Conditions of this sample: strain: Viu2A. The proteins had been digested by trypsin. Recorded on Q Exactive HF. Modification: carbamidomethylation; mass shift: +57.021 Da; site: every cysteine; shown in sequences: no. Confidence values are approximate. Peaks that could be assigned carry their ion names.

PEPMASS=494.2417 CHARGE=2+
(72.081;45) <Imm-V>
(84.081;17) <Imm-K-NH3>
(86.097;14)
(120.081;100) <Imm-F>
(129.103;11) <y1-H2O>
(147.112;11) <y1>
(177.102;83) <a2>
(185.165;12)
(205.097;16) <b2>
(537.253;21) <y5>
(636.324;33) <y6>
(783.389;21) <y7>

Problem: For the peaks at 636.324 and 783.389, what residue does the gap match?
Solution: gap=147.065; residue=phenylalanine (F); residue mass=147.068

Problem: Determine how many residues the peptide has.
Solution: The peptide has 9 residues.

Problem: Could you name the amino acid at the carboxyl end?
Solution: Lysine, i.e. K.

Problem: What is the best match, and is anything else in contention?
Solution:
- GFFVSSESK [99%]

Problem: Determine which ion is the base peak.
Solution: m/z 120.081 = Imm-F; the immonium ion of phenylalanine.

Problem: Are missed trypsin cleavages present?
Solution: The peptide contains none.